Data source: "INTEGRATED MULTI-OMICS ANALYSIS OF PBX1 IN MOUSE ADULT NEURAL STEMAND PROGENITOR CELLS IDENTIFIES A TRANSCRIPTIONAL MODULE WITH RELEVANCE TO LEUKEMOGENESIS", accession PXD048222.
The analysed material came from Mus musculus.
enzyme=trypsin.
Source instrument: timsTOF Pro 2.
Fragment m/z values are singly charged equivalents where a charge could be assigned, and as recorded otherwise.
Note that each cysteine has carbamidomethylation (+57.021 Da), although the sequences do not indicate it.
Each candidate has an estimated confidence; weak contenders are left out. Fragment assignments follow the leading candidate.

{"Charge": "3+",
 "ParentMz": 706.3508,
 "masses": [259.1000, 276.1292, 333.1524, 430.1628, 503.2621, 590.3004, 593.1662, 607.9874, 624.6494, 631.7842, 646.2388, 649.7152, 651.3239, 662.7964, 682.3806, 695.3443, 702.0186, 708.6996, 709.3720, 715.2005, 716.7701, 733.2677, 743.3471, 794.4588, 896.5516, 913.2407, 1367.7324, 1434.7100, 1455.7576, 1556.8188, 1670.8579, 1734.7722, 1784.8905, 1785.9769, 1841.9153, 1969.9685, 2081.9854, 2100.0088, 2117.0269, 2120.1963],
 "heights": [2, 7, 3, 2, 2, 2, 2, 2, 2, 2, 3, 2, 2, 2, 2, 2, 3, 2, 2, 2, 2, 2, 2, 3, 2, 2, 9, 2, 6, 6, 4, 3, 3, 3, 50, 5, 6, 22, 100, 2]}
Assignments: 794.4588 y7; 1367.7324 y12; 1670.8579 y15; 1784.8905 y16; 1841.9153 y17; 1969.9685 y18; 276.1292 b2; 333.1524 b3; 646.2388 b6-NH3; 733.2677 b7-NH3; 2117.0269 parent
Peptide: FQGNDTSPESFLLHNALAR
How sure: 90%
Elemental formula: C93H141N27O30; Theoretical neutral mass: 2116.0338 Da; Matched intensity: 68%; Species: Mus musculus; Neutral mass: 2116.031 Da